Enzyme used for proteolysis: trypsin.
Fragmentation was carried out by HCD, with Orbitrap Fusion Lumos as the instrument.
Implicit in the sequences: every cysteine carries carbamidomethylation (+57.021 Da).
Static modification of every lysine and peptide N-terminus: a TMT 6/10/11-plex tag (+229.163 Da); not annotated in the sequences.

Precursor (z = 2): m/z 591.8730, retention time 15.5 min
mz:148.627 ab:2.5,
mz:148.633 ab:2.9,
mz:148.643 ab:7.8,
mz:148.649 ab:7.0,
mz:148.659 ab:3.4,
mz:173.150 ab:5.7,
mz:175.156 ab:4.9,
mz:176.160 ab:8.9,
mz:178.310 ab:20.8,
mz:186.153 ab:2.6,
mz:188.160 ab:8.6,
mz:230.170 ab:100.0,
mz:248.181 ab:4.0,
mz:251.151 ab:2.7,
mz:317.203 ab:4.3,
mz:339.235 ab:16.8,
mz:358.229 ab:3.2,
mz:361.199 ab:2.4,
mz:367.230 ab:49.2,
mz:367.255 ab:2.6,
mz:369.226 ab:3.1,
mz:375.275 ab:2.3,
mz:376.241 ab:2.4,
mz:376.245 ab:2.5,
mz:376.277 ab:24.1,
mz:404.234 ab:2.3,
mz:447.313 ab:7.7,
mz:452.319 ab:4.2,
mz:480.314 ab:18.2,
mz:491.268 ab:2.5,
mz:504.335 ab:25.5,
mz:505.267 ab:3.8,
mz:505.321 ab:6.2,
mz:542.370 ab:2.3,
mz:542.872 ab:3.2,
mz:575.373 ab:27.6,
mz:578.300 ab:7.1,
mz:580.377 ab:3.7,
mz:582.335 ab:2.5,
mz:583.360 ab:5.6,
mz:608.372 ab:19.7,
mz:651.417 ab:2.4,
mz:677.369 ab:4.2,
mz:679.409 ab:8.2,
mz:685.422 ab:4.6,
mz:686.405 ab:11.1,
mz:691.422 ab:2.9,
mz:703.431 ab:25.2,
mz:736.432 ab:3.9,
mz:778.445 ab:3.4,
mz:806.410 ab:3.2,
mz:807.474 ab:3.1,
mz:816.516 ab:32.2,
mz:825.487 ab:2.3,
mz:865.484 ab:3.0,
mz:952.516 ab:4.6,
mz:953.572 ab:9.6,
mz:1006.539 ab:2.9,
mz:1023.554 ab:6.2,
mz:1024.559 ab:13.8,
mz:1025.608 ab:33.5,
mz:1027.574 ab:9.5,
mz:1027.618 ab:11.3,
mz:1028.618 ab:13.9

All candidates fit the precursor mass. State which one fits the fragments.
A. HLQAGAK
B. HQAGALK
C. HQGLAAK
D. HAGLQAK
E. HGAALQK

A, that is, HLQAGAK. Matches among the b and y ions: 13 for A, 5 for B, 7 for C, 9 for D and 7 for E.

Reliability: 99%
Fragment assignments: intact tag 230.170, b1 367.230, y6 816.516, y4 575.373, y3 504.335, y5 703.431, y1 376.277, b3 608.372, b2 480.314, a1 339.235, y5-NH3 686.405, b4 679.409, y2 447.313, p-NH3 2+ 583.360, a2 452.319, b5 736.432, a3 580.377, b6 807.474, a4 651.417, b6 2+ 404.234
Likely also present: SSSSVEK/2 at m/z 591.35, with b3 491.268, y2 505.321, b4 578.300, b5 677.369, y4 691.422, b6 806.410, y6 865.484